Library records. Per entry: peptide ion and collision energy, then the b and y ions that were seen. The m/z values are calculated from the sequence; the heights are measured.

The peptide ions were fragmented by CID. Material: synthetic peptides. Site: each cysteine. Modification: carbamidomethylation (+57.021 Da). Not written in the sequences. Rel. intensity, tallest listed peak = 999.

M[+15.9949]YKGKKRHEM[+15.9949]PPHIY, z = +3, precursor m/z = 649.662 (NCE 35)
295.165 87 y(2)
311.106 14 b(2)
454.760 29 b(7)(2+)
529.277 14 y(4)
587.811 58 b(9)(2+)
598.287 29 y(9)(2+)
624.317 14 b(5)
626.330 58 y(5)
661.329 58 b(10)(2+)
662.335 29 y(10)(2+)
726.382 43 y(11)(2+)
754.893 203 y(12)(2+)
758.382 29 b(12)(2+)
773.365 43 y(6)
818.941 130 y(13)(2+)
826.911 999 b(13)(2+)
883.453 29 b(14)(2+)
900.472 14 y(14)(2+)
1039.467 14 y(8)

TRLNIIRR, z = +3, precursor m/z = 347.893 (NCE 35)
129.582 64 b(2)(2+)
175.119 774 y(1)
186.124 64 b(3)(2+)
222.656 161 y(3)(2+)
243.145 64 b(4)(2+)
258.156 161 b(2)
279.198 129 y(4)(2+)
299.687 97 b(5)(2+)
331.220 387 y(2)
336.219 451 y(5)(2+)
371.240 161 b(3)
392.761 999 y(6)(2+)
434.280 806 b(7)(2+)
444.304 290 y(3)
470.812 32 y(7)(2+)
485.283 677 b(4)
557.388 64 y(4)
598.367 322 b(5)
711.451 64 b(6)

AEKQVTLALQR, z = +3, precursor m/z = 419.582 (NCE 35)
175.119 230 y(1)
201.087 80 b(2)
208.634 70 y(3)(2+)
244.153 160 y(4)(2+)
278.658 30 b(5)(2+)
300.695 330 y(5)(2+)
303.178 370 y(2)
329.182 480 b(3)
351.219 140 y(6)(2+)
385.724 420 b(7)(2+)
400.753 70 y(7)(2+)
416.262 20 y(3)
457.241 60 b(4)
464.782 30 y(8)(2+)
477.785 160 b(9)(2+)
487.299 999 y(4)
528.830 200 y(9)(2+)
541.814 60 b(10)(2+)
556.309 160 b(5)
593.351 40 y(10)(2+)
600.383 480 y(5)
657.357 200 b(6)
701.430 40 y(6)
770.441 120 b(7)
841.478 60 b(8)

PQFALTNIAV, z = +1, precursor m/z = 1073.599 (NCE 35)
373.187 20 b(3)
444.224 30 b(4)
557.308 100 b(5)
630.382 20 y(6)
658.356 90 b(6)
701.419 20 y(7)
772.399 200 b(7)
848.488 30 y(8)
885.483 999 b(8)
956.520 390 b(9)